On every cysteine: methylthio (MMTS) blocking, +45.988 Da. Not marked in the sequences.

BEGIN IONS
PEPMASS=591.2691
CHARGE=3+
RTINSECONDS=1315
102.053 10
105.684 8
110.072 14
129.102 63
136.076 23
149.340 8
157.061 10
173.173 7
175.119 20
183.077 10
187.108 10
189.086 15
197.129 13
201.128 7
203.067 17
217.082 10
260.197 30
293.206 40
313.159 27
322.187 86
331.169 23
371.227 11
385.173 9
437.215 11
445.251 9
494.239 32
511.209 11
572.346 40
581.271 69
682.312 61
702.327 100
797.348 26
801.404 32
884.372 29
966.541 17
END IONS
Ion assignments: 175.119 (y1), 322.187 (y2), 437.215 (y3), 494.239 (y4), 581.271 (y5), 682.312 (y6), 797.348 (y7), 884.372 (y8), 371.227 (b3), 702.327 (b6), 801.404 (b7), 187.108 (internal-VS), 189.086 (internal-TS), 203.067 (internal-SD), 217.082 (internal-ES), 102.053 (E immonium)
Matches:
- KELESDVSSDTSGDFR 0.99
PTMs: none
Chemical formula: C72H114N20O32
Calculated monoisotopic mass: 1770.7908 Da
Error: -3.0 ppm
Intensity explained: 59%
Bond coverage: 11 of 15
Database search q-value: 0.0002
From protein: Annexin (ANXA2, A0AAD8FQM1)
Location: 152-167
Precursor neutral mass: 1770.785 Da
Residues whose order the peaks leave open: K1-L3, E4-D6

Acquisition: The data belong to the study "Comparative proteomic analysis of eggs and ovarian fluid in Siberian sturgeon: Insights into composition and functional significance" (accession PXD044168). Organism: Acipenser baerii. Digestion of the proteins employed trypsin. Data acquired on Orbitrap Exploris 480.